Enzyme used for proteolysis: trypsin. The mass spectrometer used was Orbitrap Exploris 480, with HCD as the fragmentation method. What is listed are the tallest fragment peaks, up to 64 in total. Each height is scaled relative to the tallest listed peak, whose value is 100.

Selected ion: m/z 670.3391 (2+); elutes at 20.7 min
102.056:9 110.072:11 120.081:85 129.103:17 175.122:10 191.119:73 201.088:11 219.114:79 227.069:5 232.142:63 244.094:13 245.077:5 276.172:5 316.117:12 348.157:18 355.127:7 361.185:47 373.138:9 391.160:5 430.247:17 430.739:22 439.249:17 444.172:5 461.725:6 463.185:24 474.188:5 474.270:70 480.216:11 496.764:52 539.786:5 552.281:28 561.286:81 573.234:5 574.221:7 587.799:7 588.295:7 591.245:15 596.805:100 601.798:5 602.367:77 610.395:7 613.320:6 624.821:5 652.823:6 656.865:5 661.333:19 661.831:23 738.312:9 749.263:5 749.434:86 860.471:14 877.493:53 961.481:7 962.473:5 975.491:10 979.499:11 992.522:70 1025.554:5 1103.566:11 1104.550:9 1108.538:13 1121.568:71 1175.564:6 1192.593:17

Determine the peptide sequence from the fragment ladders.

The precursor ion at m/z 670.3391 carries charge 2+, so its neutral mass is 1338.664 Da.

y-ion ladder, read starting at the C-terminus, from H2O plus a proton (19.018):
y1 175.122: +156.104 = R
y2 232.142: +57.020 = G
y3 361.185: +129.043 = E
y4 474.270: +113.085 = L/I
y5 602.367: +128.097 = K
y6 749.434: +147.067 = F
y7 877.493: +128.059 = Q
y8 992.522: +115.029 = D
y9 1121.568: +129.046 = E
y10 1192.593: +71.025 = A
Whole peptide (MH+) minus the last y ion: 147.08 = F

b ladder (N-terminus first), start = proton (1.007):
b2 219.114: +218.107 = a gap (could be A + F, in either order)
b3 348.157: +129.043 = E
b4 463.185: +115.028 = D
b5 591.245: +128.060 = Q
b6 738.312: +147.067 = F
b8 979.499: +241.187 = a gap (could be K + L/I, in either order)
b9 1108.538: +129.039 = E
Spacing between the final b ion and MH+ minus water: 213.12 = a gap (could be G + R, or N + V, in either order)

The matched peptide reads FAEDQFKIEGR and has a calculated mass of 1338.657 Da. The masses do not tell L from I, so that choice is not read from the ladders.

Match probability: 99%
Peak labels: y10++ = 596.81; y6 = 749.43; imm. F = 120.08; y9++ = 561.29; b2 = 219.11; y5 = 602.37; a2 = 191.12; y9 = 1121.57; y8 = 992.52; y4 = 474.27; y2 = 232.14; y7 = 877.49; y8++ = 496.76; y3 = 361.19; y9-H2O++ = 552.28; b4 = 463.19; precursor-NH3++ = 661.83; y7-NH3++ = 430.74; precursor-H2O++ = 661.33; b3 = 348.16; y10 = 1192.59; y7-H2O++ = 430.25; y7++ = 439.25; b5 = 591.25; y7-NH3 = 860.47; int(DQ) = 244.09; b9 = 1108.54; int(AED) = 316.12; b8 = 979.50; int(AE) = 201.09; y8-NH3 = 975.49; y1 = 175.12; b6 = 738.31; imm. E = 102.06; int(EDQ) = 373.14; b8-H2O = 961.48; int(EDQ-H2O) = 355.13; y10-NH3++ = 588.30; b5-NH3 = 574.22; y10-H2O++ = 587.80; int(AEDQ) = 444.17; b8-NH3 = 962.47; b5-H2O = 573.23; int(ED-H2O) = 227.07; int(ED) = 245.08; int(FK) = 276.17; int(DQF) = 391.16